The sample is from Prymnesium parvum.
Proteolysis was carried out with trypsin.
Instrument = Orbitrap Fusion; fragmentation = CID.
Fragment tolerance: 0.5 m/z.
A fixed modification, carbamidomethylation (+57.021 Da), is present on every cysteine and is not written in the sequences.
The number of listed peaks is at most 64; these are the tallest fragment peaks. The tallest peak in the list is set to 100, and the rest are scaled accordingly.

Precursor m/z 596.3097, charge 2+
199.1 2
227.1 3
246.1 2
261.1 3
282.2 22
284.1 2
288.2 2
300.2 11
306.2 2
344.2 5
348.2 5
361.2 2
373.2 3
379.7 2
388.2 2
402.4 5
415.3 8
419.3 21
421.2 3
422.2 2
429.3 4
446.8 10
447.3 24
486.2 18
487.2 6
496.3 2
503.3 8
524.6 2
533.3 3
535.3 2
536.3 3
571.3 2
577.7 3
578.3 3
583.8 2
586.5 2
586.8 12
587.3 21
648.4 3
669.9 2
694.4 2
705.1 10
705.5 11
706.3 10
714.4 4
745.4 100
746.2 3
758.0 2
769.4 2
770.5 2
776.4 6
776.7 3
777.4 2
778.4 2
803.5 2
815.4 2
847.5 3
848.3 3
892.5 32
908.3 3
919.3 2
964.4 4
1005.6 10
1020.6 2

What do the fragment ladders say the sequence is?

The neutral mass is 1190.605 Da for the 2+ precursor at m/z 596.3097.

y ladder from the C-terminus, baseline water + proton = 19.018:
y2 306.2: +287.2 = maybe M + R, or T + W; order not shown
y3 419.3: +113.1 = L/I
y 533.3: +114.0 = possibly N, or G + G
y 648.4: +115.1 = D
y 745.4: +97.0 = P
y 892.5: +147.1 = F
y 1005.6: +113.1 = L/I
From the final y ion to the full peptide (MH+): 186.0 = maybe W, or A + D, or E + G, or S + V; order not shown

b ions in order from the N-terminus, measured from a proton (1.007):
b 300.2: +299.2 = maybe L/I + W; order not shown
b 447.3: +147.1 = F

Result: [gap 186.0]LFPD[gap 114.0]L[gap 287.2], incomplete where a mass is shown. L stands for leucine or isoleucine, which have the same mass.

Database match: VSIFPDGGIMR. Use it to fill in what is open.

186.0 Da is VS, whose residues add up to 186.100.
114.0 Da is GG, whose residues add up to 114.043.
287.2 Da is MR, whose residues add up to 287.142.
Total: 1190.612 Da calculated, 1190.605 Da from the precursor.

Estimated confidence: 0.99
Marked peaks: 282.2 is b3-H2O+ | 300.2 is b3+ | 306.2 is y2+ | 419.3 is y3+ | 429.3 is b4-H2O+ | 446.8 is y8++ | 447.3 is b4+ | 503.3 is y9++ | 533.3 is y5+ | 587.3 is precursor-H2O++ | 648.4 is y6+ | 745.4 is y7+ | 892.5 is y8+ | 1005.6 is y9+